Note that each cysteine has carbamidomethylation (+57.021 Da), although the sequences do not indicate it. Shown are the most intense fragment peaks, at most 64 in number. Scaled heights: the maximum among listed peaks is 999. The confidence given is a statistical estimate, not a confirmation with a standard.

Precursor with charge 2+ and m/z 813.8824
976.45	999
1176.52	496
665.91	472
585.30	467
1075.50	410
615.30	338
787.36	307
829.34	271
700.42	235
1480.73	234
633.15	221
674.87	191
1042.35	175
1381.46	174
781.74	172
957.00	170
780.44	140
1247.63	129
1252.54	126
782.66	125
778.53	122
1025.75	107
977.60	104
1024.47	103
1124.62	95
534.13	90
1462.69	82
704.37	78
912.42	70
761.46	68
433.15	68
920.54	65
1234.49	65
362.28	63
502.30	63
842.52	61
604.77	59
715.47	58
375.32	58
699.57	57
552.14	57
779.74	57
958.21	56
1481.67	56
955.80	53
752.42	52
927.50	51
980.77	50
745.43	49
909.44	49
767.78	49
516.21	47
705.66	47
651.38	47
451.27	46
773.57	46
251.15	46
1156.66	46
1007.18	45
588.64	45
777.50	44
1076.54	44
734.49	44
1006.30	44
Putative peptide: DYTATVM[Oxidation]EDPIEVK
Chance of being right: 0.99
Could also be: nothing close
Chemical formula: C70H111N15O27S | Monoisotopic mass: 1625.7495 Da | Precursor error: +0.5 ppm | Explained intensity: 70% | Cleavages seen: 11 of 13 | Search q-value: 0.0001 | Observed mass: 1625.750 Da | Residues whose order the peaks leave open: D1-Y2, P10-I11
Fragment matches: 251.15 a2+; 375.32 y3+; 433.15 b4-H2O+; 451.27 b4+; 534.13 b5-H2O+; 552.14 b5+; 585.30 y5+; 615.30 y11-H2O++; 633.15 b6-H2O+; 651.38 b6+; 665.91 y12-H2O++; 674.87 y12++; 700.42 y6+; 780.44 b7-H2O+; 829.34 y7+; 909.44 b8-H2O+; 976.45 y8+; 977.60 y8+ isotope; 1024.47 b9-H2O+; 1042.35 b9+; 1075.50 y9+; 1076.54 y9+ isotope; 1176.52 y10+; 1234.49 b11-H2O+; 1247.63 y11+; 1252.54 b11+; 1381.46 b12+; 1462.69 b13-H2O+; 1480.73 b13+; 1481.67 b13+ isotope

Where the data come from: Source organism: Gallus gallus. Sample details: material: spermatozoa. Cleavage enzyme: trypsin. The mass spectrometer was LTQ Orbitrap Velos. Fragment tolerance: 0.5 m/z.